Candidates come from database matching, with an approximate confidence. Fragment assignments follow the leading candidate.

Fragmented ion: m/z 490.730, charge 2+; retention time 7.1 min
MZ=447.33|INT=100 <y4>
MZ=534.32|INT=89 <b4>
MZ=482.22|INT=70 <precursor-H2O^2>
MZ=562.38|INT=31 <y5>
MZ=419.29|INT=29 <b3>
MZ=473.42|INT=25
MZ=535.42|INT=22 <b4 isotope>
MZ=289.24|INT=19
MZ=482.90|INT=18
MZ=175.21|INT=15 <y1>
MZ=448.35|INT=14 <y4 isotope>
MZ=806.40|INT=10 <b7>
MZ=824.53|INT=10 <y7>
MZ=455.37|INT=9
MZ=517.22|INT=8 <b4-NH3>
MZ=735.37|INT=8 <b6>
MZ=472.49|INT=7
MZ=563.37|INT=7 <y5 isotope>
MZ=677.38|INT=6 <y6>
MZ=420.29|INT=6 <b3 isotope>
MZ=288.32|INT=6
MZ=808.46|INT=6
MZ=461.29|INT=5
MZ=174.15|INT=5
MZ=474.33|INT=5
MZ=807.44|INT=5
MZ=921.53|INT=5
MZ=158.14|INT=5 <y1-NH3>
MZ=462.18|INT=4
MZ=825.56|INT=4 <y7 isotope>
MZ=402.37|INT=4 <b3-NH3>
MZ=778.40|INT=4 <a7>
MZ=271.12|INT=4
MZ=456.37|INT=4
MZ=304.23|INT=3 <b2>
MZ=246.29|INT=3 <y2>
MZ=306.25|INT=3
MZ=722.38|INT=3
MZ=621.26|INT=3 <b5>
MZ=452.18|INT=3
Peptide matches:
1. RFDDSNAR (0.99)
Chemical formula: C39H61N15O15
Calculated mass: 979.4472 Da
Matched intensity: 77%
Cleavages seen: 7 of 7
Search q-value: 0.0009
Precursor neutral mass: 979.445 Da
Order taken from the database: none

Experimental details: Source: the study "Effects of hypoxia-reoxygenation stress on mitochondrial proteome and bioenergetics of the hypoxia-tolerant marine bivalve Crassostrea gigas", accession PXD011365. The sample derives from Magallana gigas. Conditions of this sample: material: gill mitochondria. Digestion: trypsin. Fragmentation was carried out by CID. Fragment tolerance: 0.5 m/z.